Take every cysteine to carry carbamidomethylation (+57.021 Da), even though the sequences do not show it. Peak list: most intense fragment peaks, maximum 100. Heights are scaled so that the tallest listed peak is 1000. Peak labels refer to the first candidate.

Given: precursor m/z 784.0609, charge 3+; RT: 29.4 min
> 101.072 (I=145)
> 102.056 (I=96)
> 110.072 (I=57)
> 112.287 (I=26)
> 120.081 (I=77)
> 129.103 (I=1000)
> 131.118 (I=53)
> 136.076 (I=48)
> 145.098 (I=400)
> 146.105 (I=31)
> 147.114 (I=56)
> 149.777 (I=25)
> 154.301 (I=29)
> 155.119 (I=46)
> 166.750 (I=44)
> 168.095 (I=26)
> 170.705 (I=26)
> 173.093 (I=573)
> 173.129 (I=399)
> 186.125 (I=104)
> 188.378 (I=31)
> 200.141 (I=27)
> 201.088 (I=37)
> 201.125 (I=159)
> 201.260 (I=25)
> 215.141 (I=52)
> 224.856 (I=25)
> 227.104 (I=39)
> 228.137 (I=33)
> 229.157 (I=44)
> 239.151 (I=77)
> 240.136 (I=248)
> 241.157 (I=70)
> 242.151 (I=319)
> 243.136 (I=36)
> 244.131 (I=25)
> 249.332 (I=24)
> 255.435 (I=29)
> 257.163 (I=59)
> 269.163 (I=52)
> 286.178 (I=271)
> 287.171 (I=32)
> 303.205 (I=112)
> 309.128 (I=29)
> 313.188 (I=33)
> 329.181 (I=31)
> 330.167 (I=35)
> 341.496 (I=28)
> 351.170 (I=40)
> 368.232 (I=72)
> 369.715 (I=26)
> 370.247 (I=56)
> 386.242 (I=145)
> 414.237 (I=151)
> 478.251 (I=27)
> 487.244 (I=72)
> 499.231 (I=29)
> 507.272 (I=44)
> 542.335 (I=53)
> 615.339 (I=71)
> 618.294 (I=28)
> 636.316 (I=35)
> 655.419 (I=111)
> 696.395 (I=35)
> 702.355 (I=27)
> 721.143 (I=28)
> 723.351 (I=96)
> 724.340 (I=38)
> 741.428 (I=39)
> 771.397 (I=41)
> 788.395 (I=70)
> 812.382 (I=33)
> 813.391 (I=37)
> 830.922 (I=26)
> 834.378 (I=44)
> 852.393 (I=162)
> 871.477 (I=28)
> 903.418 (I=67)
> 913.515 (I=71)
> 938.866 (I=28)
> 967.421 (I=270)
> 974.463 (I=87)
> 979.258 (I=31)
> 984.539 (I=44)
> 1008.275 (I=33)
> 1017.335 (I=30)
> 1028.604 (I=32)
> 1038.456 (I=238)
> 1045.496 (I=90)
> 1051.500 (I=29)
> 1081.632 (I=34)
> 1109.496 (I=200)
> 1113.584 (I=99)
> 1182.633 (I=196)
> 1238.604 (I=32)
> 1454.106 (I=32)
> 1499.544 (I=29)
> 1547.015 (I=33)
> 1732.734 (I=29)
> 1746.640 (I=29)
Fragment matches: 147.114 (y1 +K), 351.170 (y3 +GM(+15.99)), 507.272 (y4 +R), 636.316 (y5 +E), 723.351 (y6 +S), 852.393 (y7 +E), 967.421 (y8 +D), 1038.456 (y9 +A), 1109.496 (y10 +A), 173.093 (b2 +TA), 286.178 (b3 +L), 414.237 (b4 +Q), 542.335 (b5 +K), 655.419 (b6 +L), 913.515 (b8 +EE), 984.539 (b9 +A), 1113.584 (b10 +E), 129.103 (y1-18), 287.171 (y3-64), 788.395 (y7-64), 834.378 (y7-18), 903.418 (y8-64), 974.463 (y9-64), 1045.496 (y10-64), 145.098 (a2), 386.242 (a4), 313.188 (int ALQ), 329.181 (int AEK), 370.247 (int LQK), 101.072 (Q immonium), 102.056 (E immonium)
Proposed sequence: TALQKLEEAEKAADESERGM(+15.99)K
Confidence: firm
Precursor mass error: +5.4 ppm
Measured neutral mass: 2349.161 Da
Residues the ladder does not order: T1-A2, G19-M20

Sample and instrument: This one is from Homo sapiens. MS2 fragmentation method: HCD.